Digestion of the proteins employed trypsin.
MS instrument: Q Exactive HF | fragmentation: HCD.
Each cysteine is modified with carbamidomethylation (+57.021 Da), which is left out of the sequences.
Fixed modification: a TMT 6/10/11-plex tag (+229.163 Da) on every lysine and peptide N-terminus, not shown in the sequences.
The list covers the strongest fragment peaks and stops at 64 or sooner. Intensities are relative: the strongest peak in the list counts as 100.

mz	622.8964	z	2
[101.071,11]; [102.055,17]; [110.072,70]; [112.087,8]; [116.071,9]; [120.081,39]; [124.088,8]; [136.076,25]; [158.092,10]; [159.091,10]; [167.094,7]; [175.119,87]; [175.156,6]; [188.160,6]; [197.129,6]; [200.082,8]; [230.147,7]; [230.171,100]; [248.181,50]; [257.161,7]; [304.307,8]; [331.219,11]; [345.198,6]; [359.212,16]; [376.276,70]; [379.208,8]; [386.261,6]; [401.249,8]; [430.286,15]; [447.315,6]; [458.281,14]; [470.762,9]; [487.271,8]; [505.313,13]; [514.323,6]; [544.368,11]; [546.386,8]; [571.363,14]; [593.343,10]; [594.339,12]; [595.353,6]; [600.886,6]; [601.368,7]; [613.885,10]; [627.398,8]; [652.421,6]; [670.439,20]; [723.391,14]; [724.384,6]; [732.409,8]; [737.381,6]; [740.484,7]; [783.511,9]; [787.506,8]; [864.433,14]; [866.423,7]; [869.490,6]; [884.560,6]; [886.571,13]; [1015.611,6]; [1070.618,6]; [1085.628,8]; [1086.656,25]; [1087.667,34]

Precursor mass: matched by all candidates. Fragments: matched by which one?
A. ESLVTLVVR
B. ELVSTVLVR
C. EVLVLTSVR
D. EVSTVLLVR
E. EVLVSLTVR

Candidate C: EVLVLTSVR. Match counts for b and y ions: 3 for A, 4 for B, 9 for C, 5 for D and 7 for E.

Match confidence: 0.99
Assignments: intact tag = 230.171, y1 = 175.119, b4 = 670.439, imm E = 102.055, b1 = 359.212, a2 = 430.286, b3 = 571.363, b2 = 458.281, y8 = 886.571, a1 = 331.219, p-18^2 = 613.885, y1-17 = 158.092, b5 = 783.511, y7 = 787.506, imm R-17 = 112.087, y2-17 = 257.161, b4-18 = 652.421, b6 = 884.560